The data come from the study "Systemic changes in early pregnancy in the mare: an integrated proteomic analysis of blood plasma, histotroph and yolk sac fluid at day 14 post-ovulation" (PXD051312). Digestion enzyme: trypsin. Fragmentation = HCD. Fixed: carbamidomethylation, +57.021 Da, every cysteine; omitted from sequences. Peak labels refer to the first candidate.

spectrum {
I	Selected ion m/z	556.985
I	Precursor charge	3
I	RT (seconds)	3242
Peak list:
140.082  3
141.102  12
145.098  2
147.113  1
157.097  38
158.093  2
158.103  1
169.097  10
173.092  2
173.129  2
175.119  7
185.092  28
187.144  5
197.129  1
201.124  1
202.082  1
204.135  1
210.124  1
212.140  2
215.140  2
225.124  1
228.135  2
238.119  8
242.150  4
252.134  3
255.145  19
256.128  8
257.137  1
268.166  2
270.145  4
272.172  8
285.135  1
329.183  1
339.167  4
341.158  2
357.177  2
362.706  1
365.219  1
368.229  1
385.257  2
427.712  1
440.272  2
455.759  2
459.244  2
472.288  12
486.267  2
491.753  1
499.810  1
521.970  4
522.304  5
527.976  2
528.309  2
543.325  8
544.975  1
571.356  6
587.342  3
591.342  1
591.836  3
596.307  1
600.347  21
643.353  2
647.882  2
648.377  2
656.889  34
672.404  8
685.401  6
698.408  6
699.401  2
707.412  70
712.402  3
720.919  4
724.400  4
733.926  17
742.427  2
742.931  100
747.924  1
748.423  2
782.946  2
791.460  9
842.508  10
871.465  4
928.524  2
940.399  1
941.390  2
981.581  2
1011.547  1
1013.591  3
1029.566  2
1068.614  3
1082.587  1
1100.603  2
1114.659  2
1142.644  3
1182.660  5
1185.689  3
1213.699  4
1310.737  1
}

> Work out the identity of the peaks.
PA-CO internal = 141.10 | AT-CO internal = 145.10 | a2 = 157.10 | y1-NH3 = 158.09 | PA internal = 169.10 | AT internal = 173.09 | TV-CO internal = 173.13 | y1 = 175.12 | b2 = 185.09 | TL-CO internal = 187.14 | TL-H2O internal = 197.13 | TV internal = 201.12 | NS internal = 202.08 | TL internal = 215.14 | a3 = 228.14 | b3-H2O = 238.12 | PAT-H2O internal = 252.13 | y2-NH3 = 255.15 | b3 = 256.13 | PAT internal = 270.15 | y2 = 272.17 | a4 = 329.18 | b4-H2O = 339.17 | b4 = 357.18 | y3-NH3 = 368.23 | y3 = 385.26 | y4 = 472.29 | y9 2+ = 499.81 | y15 3+ = 527.98 | y15 3+ isotope = 528.31 | y10 2+ = 543.33 | y5 = 571.36 | y11-H2O 2+ = 591.34 | y11-NH3 2+ = 591.84 | y11 2+ = 600.35 | y12-H2O 2+ = 647.88 | y12-NH3 2+ = 648.38 | y12 2+ = 656.89 | y6 = 672.40 | y13-H2O 2+ = 698.41 | y13 2+ = 707.41 | y14-H2O 2+ = 733.93 | y14 2+ = 742.93 | b15 2+ = 747.92 | b15 2+ isotope = 748.42 | y15-NH3 2+ = 782.95 | y15 2+ = 791.46 | y8 = 842.51 | y9-NH3 = 981.58 | y10-NH3 = 1068.61 | y11-NH3 = 1182.66

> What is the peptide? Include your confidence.
SPATLNSRVATVSLPR
Est. probability: 99%